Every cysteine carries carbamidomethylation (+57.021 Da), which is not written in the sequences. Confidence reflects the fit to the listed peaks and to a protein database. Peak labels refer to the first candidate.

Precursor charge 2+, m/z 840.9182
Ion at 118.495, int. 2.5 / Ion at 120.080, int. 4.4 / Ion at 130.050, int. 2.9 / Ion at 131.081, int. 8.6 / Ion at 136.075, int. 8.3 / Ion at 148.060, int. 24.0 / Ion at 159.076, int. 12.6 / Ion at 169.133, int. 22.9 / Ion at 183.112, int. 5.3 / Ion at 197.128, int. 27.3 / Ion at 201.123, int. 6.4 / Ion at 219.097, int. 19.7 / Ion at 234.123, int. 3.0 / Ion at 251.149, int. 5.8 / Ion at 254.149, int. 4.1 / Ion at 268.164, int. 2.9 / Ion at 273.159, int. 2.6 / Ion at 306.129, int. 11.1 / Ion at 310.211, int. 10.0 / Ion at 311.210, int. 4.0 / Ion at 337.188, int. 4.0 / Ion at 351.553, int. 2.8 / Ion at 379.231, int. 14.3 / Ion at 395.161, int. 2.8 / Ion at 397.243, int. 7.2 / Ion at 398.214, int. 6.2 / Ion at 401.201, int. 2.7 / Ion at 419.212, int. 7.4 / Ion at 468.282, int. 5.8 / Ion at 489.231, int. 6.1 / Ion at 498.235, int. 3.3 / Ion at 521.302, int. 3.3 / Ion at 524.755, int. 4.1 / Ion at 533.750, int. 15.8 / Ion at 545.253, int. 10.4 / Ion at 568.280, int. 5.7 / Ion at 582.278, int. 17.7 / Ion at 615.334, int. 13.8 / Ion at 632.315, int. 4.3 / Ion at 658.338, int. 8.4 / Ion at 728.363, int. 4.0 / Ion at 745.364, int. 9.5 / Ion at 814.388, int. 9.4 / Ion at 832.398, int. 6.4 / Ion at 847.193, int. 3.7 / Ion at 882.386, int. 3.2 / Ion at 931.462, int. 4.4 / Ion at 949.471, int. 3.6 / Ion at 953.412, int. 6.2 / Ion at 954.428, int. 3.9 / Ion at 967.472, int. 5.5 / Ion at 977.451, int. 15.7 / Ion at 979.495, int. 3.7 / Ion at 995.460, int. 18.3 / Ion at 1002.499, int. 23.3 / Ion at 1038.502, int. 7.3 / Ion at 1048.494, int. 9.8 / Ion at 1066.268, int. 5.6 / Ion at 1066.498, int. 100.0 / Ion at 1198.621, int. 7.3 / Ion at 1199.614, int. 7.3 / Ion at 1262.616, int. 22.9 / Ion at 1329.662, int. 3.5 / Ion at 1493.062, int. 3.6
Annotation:
| m/z | ion |
|---|---|
| 120.080 | imm(F) |
| 130.050 | y1-H2O |
| 131.081 | int(SA-CO) |
| 136.075 | imm(Y) |
| 148.060 | y1 |
| 159.076 | int(SA) |
| 169.133 | int(PV-CO) |
| 183.112 | int(LS-H2O) |
| 197.128 | int(PV) |
| 201.123 | int(LS) |
| 219.097 | y2 |
| 251.149 | b2 |
| 268.164 | int(APV) |
| 306.129 | y3 |
| 310.211 | int(PVI) |
| 397.243 | int(PVIS) |
| 398.214 | b3 |
| 401.201 | y4-H2O |
| 419.212 | y4 |
| 468.282 | int(PVISA) |
| 489.231 | b8-H2O^2 |
| 498.235 | b8^2 |
| 533.750 | b9^2 |
| 545.253 | b4 |
| 582.278 | b10^2 |
| 615.334 | y6 |
| 658.338 | b5 |
| 745.364 | b6 |
| 814.388 | b7-H2O |
| 832.398 | b7 |
| 931.462 | b8-CH4SO |
| 967.472 | a8 |
| 977.451 | b8-H2O |
| 995.460 | b8 |
| 1002.499 | b9-CH4SO |
| 1038.502 | a9 |
| 1048.494 | b9-H2O |
| 1066.498 | b9 |
| 1198.621 | b11-CH4SO |
| 1199.614 | b11-CH4SO+i |
| 1262.616 | b11 |
What it could be:
- IHFM[+15.9949]LSSYAPVISAE (0.99)
Modified residues: oxidation on M4
Monoisotopic mass: 1679.8229 Da
Error: -0.6 ppm
Intensity explained: 84%
Cleavages seen: 13 of 14
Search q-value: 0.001
Precursor neutral mass: 1679.822 Da
Residues whose order the peaks leave open: I1-H2

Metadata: Proteolysis: trypsin. Fragmentation by HCD; spectra measured on Q Exactive.